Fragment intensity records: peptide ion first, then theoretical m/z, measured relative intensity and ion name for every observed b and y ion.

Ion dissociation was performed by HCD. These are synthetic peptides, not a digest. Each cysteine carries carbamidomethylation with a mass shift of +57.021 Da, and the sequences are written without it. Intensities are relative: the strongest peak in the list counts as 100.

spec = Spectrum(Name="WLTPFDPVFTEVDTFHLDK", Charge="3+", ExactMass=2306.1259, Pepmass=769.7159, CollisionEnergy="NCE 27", peakList=[(953.965, 100, "y16 2+"), (1004.489, 89, "y17 2+"), (300.171, 67, "b2"), (401.218, 46, "b3"), (875.426, 28, "y7"), (774.391, 27, "y13 2+"), (1204.584, 24, "y10"), (1204.604, 24, "b10"), (974.494, 22, "y8"), (1547.774, 21, "y13"), (1351.653, 18, "y11"), (760.399, 17, "y6"), (1103.537, 17, "y9"), (1103.556, 17, "b9"), (831.904, 12, "y14 2+"), (676.330, 11, "y11 2+"), (956.488, 10, "b8"), (905.438, 9, "y15 2+"), (512.283, 9, "y4"), (375.224, 8, "y3"), (602.796, 8, "y10 2+"), (659.351, 6, "y5"), (1061.031, 5, "y18 2+"), (262.140, 5, "y2"), (1333.646, 4, "b11"), (1662.801, 4, "y14"), (147.113, 3, "y1"), (552.272, 3, "y9 2+"), (857.419, 3, "b7"), (487.751, 2, "y8 2+"), (438.217, 2, "y7 2+")])

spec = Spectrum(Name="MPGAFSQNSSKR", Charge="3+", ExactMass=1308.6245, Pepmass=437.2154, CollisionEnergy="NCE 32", peakList=[(541.273, 100, "y10 2+"), (589.799, 97, "y11 2+"), (806.411, 95, "y7"), (591.321, 94, "y5"), (175.119, 78, "y1"), (477.244, 57, "y8 2+"), (403.709, 45, "y7 2+"), (719.379, 38, "y6"), (390.246, 37, "y3"), (512.762, 34, "y9 2+"), (953.480, 34, "y8"), (1081.538, 30, "y10"), (303.214, 13, "y2"), (1024.517, 12, "y9"), (239.143, 10, "y4 2+"), (357.159, 9, "b4"), (360.193, 8, "y6 2+"), (229.101, 7, "b2"), (286.122, 7, "b3"), (296.164, 6, "y5 2+"), (195.627, 1, "y3 2+")])

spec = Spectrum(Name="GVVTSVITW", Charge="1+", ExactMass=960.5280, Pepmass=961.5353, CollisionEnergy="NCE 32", peakList=[(357.213, 100, "b4"), (444.245, 77, "b5"), (256.166, 75, "b3"), (543.314, 74, "b6"), (306.145, 70, "y2"), (656.398, 19, "b7"), (157.097, 19, "b2"), (205.097, 19, "y1")])

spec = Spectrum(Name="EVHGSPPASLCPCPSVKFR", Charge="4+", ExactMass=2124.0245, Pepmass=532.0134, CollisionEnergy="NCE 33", peakList=[(495.763, 100, "y8 2+"), (733.436, 72, "y6"), (575.778, 67, "y9 2+"), (304.145, 37, "b6 2+"), (510.231, 36, "b5"), (990.519, 35, "y8"), (447.237, 25, "y7 2+"), (352.672, 21, "b7 2+"), (607.283, 17, "b6"), (367.221, 14, "y6 2+"), (862.405, 11, "b9"), (675.836, 10, "y11 2+"), (384.188, 10, "y9 3+"), (775.373, 10, "b8"), (893.466, 9, "y7"), (330.845, 9, "y8 3+"), (366.177, 8, "b3"), (423.199, 8, "b4"), (450.282, 8, "y3"), (431.706, 7, "b9 2+"), (388.190, 7, "b8 2+"), (175.119, 6, "y1"), (711.355, 6, "y12 2+"), (322.187, 6, "y2"), (636.383, 5, "y5"), (632.320, 4, "y10 2+"), (1150.550, 4, "y9"), (568.264, 4, "b11 2+"), (975.489, 4, "b10"), (549.351, 3, "y4"), (759.881, 3, "y13 2+"), (488.248, 2, "b10 2+"), (539.274, 2, "y14 3+"), (229.118, 2, "b2"), (318.695, 1, "y5 2+"), (255.619, 1, "b5 2+"), (704.336, 1, "b7"), (421.883, 1, "y10 3+"), (225.645, 1, "y3 2+"), (506.923, 1, "y13 3+")])

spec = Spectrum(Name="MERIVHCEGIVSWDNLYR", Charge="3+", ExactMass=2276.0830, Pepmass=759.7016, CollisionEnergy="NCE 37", peakList=[(556.752, 100, "b9 2+"), (766.403, 96, "b6"), (953.448, 92, "y7"), (565.309, 75, "y4"), (629.344, 74, "b5"), (1052.516, 68, "y8"), (175.119, 37, "y1"), (463.720, 34, "b7 2+"), (528.242, 33, "b8 2+"), (383.705, 29, "b6 2+"), (680.336, 29, "y5"), (866.416, 28, "y6"), (417.191, 27, "b3"), (1222.621, 24, "y10"), (530.276, 22, "b4"), (1112.498, 16, "b9"), (338.182, 10, "y2"), (1351.664, 9, "y11"), (613.294, 8, "b10 2+"), (1165.600, 7, "y9"), (1055.476, 6, "b8"), (1225.582, 6, "b10"), (451.266, 6, "y3"), (261.090, 5, "b2"), (1511.695, 5, "y12"), (926.434, 4, "b7"), (315.176, 3, "b5 2+")])

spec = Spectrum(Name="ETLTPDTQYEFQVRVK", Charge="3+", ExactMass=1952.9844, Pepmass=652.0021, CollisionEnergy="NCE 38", peakList=[(1068.584, 100, "y8"), (776.478, 87, "y6"), (905.520, 73, "y7"), (629.409, 48, "y5"), (402.282, 47, "y3"), (501.351, 45, "y4"), (755.388, 41, "y12 2+"), (231.098, 39, "b2"), (1297.690, 31, "y10"), (1196.642, 27, "y9"), (1412.717, 24, "y11"), (649.349, 20, "y10 2+"), (147.113, 17, "y1"), (706.862, 11, "y11 2+"), (246.181, 9, "y2"), (1509.770, 8, "y12"), (534.795, 6, "y8 2+"), (388.742, 6, "y6 2+"), (344.182, 6, "b3"), (805.912, 6, "y13 2+"), (445.229, 5, "b4"), (598.825, 3, "y9 2+"), (453.264, 3, "y7 2+"), (315.208, 2, "y5 2+")])

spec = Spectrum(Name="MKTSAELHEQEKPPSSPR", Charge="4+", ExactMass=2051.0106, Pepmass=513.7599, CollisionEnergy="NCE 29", peakList=[(598.299, 100, "y16 3+"), (320.674, 48, "y6 2+"), (640.341, 39, "y6"), (543.289, 26, "y5"), (564.616, 26, "y15 3+"), (640.997, 21, "y17 3+"), (260.143, 20, "b2"), (802.905, 17, "y14 2+"), (646.323, 16, "y11 2+"), (577.794, 12, "y10 2+"), (468.913, 10, "y12 3+"), (565.279, 10, "b15 3+"), (535.606, 10, "y14 3+"), (648.302, 10, "b6"), (578.277, 9, "b10 2+"), (702.865, 9, "y12 2+"), (846.421, 8, "y15 2+"), (767.386, 7, "y13 2+"), (642.798, 6, "b11 2+"), (847.414, 5, "b15 2+"), (361.190, 5, "b3"), (431.218, 5, "y11 3+"), (803.898, 4, "b14 2+"), (449.726, 4, "b8 2+"), (446.236, 4, "y4"), (503.917, 4, "b13 3+"), (761.386, 3, "b7"), (1154.580, 3, "y10"), (896.945, 3, "y16 2+"), (272.148, 3, "y5 2+"), (384.722, 3, "y7 2+"), (175.119, 2, "y1")])

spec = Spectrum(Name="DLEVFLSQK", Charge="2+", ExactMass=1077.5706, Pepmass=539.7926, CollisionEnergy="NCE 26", peakList=[(850.467, 100, "y7"), (622.356, 86, "y5"), (721.424, 78, "y6"), (229.118, 68, "b2"), (358.161, 62, "b3"), (362.203, 35, "y3"), (475.287, 23, "y4"), (457.229, 14, "b4"), (604.298, 5, "b5"), (275.171, 5, "y2"), (147.113, 4, "y1"), (311.682, 4, "y5 2+"), (717.382, 3, "b6"), (425.737, 2, "y7 2+"), (482.279, 1, "y8 2+"), (804.414, 1, "b7"), (361.216, 1, "y6 2+")])